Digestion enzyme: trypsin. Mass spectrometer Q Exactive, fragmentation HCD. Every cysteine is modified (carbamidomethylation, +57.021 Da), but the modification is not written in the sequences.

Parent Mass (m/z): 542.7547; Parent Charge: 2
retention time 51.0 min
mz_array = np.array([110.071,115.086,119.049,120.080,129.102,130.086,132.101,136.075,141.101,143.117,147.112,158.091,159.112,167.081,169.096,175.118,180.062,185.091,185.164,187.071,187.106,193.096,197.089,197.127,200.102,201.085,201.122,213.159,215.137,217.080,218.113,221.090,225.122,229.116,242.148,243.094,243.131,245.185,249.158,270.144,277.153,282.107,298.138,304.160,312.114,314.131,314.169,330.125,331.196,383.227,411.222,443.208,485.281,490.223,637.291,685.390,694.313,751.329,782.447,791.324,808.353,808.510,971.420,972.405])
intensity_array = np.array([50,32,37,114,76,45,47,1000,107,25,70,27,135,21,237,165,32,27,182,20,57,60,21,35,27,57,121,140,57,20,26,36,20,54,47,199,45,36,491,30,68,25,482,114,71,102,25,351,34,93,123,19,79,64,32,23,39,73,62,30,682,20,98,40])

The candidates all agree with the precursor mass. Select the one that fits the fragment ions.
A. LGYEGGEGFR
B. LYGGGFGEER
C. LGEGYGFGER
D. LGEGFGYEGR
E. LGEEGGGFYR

The peptide is LYGGGFGEER (B). Looking at matched b and y ions, we get 3 for A, 9 for B, 3 for C, 2 for D and 2 for E.

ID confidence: 0.99
Fragment ions:
- y1, 175.118
- y2, 304.160
- y4, 490.223
- y5, 637.291
- y6, 694.313
- y7, 751.329
- y8, 808.353
- y9, 971.420
- b2, 277.153
- y1-NH3, 158.091
- y8-NH3, 791.324
- a2, 249.158
- internal GE, 187.071
- internal YG-CO, 193.096
- internal YG, 221.090
- imm F, 120.080
- imm Y, 136.075